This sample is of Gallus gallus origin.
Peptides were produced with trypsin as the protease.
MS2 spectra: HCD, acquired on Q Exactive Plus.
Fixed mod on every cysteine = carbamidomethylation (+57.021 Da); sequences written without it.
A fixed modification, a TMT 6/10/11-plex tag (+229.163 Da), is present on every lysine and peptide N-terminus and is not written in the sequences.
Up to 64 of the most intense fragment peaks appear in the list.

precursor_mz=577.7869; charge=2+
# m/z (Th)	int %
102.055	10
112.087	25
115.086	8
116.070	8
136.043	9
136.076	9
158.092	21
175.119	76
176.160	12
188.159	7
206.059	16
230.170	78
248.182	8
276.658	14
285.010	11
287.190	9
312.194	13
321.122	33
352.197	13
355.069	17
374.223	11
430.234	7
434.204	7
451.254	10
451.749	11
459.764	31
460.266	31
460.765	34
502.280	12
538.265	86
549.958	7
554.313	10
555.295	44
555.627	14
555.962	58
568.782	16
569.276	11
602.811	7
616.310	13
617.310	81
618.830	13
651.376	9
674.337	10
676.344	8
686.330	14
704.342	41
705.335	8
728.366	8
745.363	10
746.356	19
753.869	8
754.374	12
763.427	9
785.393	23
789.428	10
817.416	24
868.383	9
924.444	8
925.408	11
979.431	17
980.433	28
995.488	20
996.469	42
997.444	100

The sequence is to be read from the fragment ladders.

The precursor ion (m/z 577.7869, charge 2+) has a neutral mass of 1153.559 Da.

y ions in order from the C-terminus, measured from water plus a proton (19.018):
y1 175.119: +156.101 = R
y? 538.265: +363.146 = residues left unassigned
y? 868.383: +330.118 = residues left unassigned
The whole peptide (MH+) lies 286.18 above the last y ion, matching G with the terminal +229.16

b ladder, starting at 1.007 for a proton, read from the N-terminus:
b1 287.190: +286.183 = G with the terminal +229.16
b3 502.280: +215.090 = a mass that would fit N + T, or Q + S
b4 617.310: +115.030 = D
b5 704.342: +87.032 = S
b6 817.416: +113.074 = L/I
Final b -> MH+ less water: 319.14 = residues left unassigned

From b 817.416, y 175.119 and the neutral mass: 163.04 = M(+31.99)

So far the sequence reads G[215.090 Da]DSLM[Dioxidation]R, with masses in place of the unread parts. L is written for L/I.

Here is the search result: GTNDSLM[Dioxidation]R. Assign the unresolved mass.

- TN: calculated 215.091, observed 215.090
The peptide's calculated mass is 1153.560 Da.

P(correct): 90%
Ions assigned: 175.119 y1+; 538.265 y4+; 868.383 y7+; 287.190 b1+; 502.280 b3+; 617.310 b4+; 704.342 b5+; 817.416 b6+; 158.092 y1-NH3+; 321.122 y2-NH3+; 434.204 y3-NH3+; 686.330 b5-H2O+; 676.344 a5+; 789.428 a6+; 568.782 precursor-H2O++; 569.276 precursor-NH3++; 112.087 imm(R-NH3); 230.170 cleaved tag